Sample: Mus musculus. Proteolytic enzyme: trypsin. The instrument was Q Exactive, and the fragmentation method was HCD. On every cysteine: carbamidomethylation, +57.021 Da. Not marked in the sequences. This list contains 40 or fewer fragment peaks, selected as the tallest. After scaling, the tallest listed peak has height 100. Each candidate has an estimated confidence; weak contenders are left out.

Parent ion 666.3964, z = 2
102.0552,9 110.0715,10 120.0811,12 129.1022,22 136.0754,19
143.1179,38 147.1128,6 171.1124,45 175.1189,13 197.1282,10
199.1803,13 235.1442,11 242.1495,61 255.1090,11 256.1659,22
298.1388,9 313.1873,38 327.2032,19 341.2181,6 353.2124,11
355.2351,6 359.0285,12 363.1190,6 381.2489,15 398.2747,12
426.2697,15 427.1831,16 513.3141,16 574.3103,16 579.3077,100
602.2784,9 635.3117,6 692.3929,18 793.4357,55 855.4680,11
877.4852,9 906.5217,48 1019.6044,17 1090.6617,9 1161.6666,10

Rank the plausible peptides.
AVAALLTIPEAEK[Label:13C(6)]
Confidence: near certain

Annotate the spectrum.
102.0552 -> imm(E), 143.1179 -> a2, 171.1124 -> b2, 242.1495 -> b3, 256.1659 -> int. AAL, 298.1388 -> int. PEA, 313.1873 -> b4, 353.2124 -> y3, 355.2351 -> int. VAAL, 398.2747 -> a5, 426.2697 -> b5, 427.1831 -> int. PEAE, 579.3077 -> y5, 692.3929 -> y6, 793.4357 -> y7, 906.5217 -> y8, 1019.6044 -> y9

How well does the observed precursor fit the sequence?
Calc. m/z 666.3974, error -1.6 ppm.

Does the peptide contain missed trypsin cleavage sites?
No, none.